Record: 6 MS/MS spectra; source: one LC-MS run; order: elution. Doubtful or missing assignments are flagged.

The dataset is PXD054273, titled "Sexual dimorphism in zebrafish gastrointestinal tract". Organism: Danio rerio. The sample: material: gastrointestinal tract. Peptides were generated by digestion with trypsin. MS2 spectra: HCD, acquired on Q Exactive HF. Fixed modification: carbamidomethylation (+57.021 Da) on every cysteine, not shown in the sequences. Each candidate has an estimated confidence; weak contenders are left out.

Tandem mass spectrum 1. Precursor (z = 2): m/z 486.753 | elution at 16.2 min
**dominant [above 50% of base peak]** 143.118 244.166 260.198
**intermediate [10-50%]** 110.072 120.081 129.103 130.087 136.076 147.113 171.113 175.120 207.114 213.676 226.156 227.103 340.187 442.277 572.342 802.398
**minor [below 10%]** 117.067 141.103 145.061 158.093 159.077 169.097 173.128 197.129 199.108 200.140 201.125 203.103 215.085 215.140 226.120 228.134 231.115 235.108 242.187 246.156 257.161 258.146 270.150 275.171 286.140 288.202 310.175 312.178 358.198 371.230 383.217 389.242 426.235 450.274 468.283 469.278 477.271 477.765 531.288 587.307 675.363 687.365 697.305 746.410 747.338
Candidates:
1. GLDDPSLQK (almost certain, 99%)
Modifications: none; Elemental formula: C41H69N11O16; Bond coverage: 5 of 8
Assignments:
- 129.103: y(1)-H2O
- 130.087: y(1)-NH3
- 143.118: a(2)
- 147.113: y(1)
- 171.113: b(2)
- 257.161: y(2)-H2O
- 258.146: a(3)
- 275.171: y(2)
- 286.140: b(3)
- 371.230: y(3)-NH3
- 426.235: int PSLQ
- 572.342: y(5)
- 687.365: y(6)
- 802.398: y(7)

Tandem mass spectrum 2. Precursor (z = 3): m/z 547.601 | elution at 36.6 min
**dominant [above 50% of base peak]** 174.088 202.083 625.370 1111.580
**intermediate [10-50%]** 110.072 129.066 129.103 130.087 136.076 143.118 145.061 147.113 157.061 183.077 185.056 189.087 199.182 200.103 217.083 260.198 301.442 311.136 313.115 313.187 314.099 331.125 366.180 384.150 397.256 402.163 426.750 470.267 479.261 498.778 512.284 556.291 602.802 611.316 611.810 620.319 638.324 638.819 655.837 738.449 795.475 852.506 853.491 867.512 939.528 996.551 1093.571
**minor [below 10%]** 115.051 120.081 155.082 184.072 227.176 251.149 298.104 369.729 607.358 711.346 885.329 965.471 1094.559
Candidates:
1. NSEAQN[+0.9840]GSGGILDHIK (almost certain, 99%)
Modifications: deamidation on N6; Elemental formula: C67H109N21O27; Bond coverage: 14 of 15
Assignments:
- 110.072: immonium H
- 115.051: int GG
- 129.103: y(1)-H2O
- 130.087: y(1)-NH3
- 145.061: int GS
- 147.113: y(1)
- 174.088: a(2)
- 184.072: b(2)-H2O
- 185.056: b(2)-NH3
- 189.087: int SE-CO
- 199.182: int IL-CO
- 200.103: int AQ
- 202.083: b(2)
- 217.083: int SE
- 227.176: int IL
- 251.149: int HI
- 260.198: y(2)
- 313.115: b(3)-H2O
- 313.187: y(5)++
- 314.099: b(3)-NH3
- 331.125: b(3)
- 366.180: int LDH
- 369.729: y(6)++
- 384.150: b(4)-H2O
- 397.256: y(3)
- 402.163: b(4)
- 426.750: y(8)++
- 470.267: y(9)++
- 479.261: int ILDH
- 498.778: y(10)++
- 512.284: y(4)
- 556.291: y(11)++
- 607.358: y(5)-H2O
- 611.316: y(12)-H2O++
- 611.810: y(12)-NH3++
- 620.319: y(12)++
- 625.370: y(5)
- 655.837: y(13)++
- 738.449: y(6)
- 795.475: y(7)
- 885.329: b(10)-H2O
- 939.528: y(9)
- 996.551: y(10)
- 1093.571: y(11)-H2O
- 1094.559: y(11)-NH3
- 1111.580: y(11)

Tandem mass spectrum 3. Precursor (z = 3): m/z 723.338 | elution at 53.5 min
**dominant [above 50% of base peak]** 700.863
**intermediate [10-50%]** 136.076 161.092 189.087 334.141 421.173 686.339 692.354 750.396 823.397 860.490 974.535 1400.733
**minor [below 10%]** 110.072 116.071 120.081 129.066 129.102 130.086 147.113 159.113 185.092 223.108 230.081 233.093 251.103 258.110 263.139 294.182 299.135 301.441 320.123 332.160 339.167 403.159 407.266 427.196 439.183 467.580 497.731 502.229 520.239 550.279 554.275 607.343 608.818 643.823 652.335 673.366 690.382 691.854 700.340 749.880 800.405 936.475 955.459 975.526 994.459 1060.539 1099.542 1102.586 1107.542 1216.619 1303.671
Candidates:
1. EQYM[+15.9949]TVSNVYIHPNWNR at M+1 (almost certain, 99%)
Modifications: oxidation on M4; Elemental formula: C96H139N27O29S; Bond coverage: 9 of 16
Assignments:
- 110.072: immonium H
- 136.076: immonium Y
- 258.110: b(2)
- 403.159: b(3)-H2O
- 421.173: b(3)
- 550.279: y(8)++
- 686.339: y(5)
- 700.340: y(11)++
- 749.880: y(12)++
- 800.405: y(13)++
- 823.397: y(6)
- 936.475: y(7)
- 955.459: y(15)++
- 1099.542: y(8)

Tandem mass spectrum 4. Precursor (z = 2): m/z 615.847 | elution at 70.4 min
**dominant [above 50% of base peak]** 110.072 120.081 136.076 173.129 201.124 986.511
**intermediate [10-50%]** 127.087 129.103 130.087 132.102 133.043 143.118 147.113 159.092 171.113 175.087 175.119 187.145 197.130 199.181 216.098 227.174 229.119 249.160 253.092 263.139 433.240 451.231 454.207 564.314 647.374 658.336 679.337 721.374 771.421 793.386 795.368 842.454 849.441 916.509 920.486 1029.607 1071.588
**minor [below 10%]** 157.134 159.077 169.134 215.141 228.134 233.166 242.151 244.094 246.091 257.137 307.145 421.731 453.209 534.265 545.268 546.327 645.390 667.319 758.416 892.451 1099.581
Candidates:
1. RVLECLASGIL (more likely than not, 70%)
Assignments:
- 132.102: y(1)
- 133.043: immonium C(cam)
- 227.174: y(2)-H2O
- 421.731: b(7)++
- 658.336: b(5)
- 771.421: b(6)
- 842.454: b(7)
- 986.511: b(9)

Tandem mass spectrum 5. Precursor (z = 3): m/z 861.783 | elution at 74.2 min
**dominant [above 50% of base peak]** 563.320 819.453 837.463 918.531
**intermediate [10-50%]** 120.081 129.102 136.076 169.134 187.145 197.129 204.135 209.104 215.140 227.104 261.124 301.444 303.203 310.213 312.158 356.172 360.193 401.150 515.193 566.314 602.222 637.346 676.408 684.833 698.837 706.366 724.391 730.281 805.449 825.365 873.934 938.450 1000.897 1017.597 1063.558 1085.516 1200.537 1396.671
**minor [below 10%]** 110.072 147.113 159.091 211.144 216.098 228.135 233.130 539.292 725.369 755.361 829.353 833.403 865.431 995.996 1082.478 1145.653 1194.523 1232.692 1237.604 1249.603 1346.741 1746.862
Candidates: not identified

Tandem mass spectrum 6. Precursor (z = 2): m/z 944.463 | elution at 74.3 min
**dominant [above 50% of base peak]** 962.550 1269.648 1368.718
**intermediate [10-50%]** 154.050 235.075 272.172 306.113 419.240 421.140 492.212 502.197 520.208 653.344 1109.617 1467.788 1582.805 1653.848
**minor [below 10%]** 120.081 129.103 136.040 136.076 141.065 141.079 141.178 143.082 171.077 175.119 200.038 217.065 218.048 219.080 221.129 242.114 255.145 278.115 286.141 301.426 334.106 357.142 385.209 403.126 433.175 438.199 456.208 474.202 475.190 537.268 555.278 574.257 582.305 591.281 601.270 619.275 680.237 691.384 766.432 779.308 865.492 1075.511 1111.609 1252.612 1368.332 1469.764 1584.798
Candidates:
1. SM[+15.9949]ADVVCFPVIAYFPR (almost certain, 99%)
Modifications: oxidation on M2; Elemental formula: C87H130N20O23S2; Bond coverage: 14 of 15
Assignments:
- 120.081: immonium F
- 136.076: immonium Y
- 171.077: b(2)-CH4SO
- 175.119: y(1)
- 217.065: b(2)-H2O
- 219.080: int M[+15.9949]A
- 235.075: b(2)
- 242.114: b(3)-CH4SO
- 255.145: y(2)-NH3
- 272.172: y(2)
- 278.115: a(3)
- 286.141: int ADV
- 306.113: b(3)
- 334.106: int M[+15.9949]AD
- 357.142: b(4)-CH4SO
- 385.209: int ADVV
- 403.126: b(4)-H2O
- 419.240: y(3)
- 421.140: b(4)
- 433.175: int M[+15.9949]ADV
- 456.208: b(5)-CH4SO
- 474.202: int DVVC
- 492.212: a(5)
- 502.197: b(5)-H2O
- 520.208: b(5)
- 555.278: b(6)-CH4SO
- 582.305: y(4)
- 591.281: a(6)
- 601.270: b(6)-H2O
- 619.275: b(6)
- 653.344: y(5)
- 691.384: int PVIAYF
- 766.432: y(6)
- 779.308: b(7)
- 865.492: y(7)
- 962.550: y(8)
- 1109.617: y(9)
- 1252.612: y(10)-NH3
- 1269.648: y(10)
- 1368.718: y(11)
- 1467.788: y(12)
- 1582.805: y(13)
- 1653.848: y(14)